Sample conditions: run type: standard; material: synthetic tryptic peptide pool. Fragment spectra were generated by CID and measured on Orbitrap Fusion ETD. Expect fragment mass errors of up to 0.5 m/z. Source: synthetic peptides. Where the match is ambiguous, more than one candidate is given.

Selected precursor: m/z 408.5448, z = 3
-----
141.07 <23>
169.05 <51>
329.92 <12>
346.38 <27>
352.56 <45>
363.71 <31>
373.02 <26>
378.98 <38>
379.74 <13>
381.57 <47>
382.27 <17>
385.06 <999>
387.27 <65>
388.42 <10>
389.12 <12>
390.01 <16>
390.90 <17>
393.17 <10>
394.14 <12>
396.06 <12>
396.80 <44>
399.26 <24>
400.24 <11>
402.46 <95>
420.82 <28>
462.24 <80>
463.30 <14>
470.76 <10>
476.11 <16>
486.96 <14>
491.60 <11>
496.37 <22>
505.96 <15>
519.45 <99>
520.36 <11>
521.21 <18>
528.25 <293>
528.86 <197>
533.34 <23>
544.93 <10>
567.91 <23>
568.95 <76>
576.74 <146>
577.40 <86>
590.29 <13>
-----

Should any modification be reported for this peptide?
Yes, the peptide is modified: oxidation on M9.

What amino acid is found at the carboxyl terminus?
Lysine (K).

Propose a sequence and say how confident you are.
APSQHLQPM[Oxidation]AK (0.99)

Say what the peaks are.
141.07 = a2, 169.05 = b2, 385.06 = y10^3, 402.46 = precursor-18^3, 420.82 = y7^2, 462.24 = y4, 463.30 = y4 13C, 519.45 = y9-18^2, 528.25 = y9^2, 576.74 = y10^2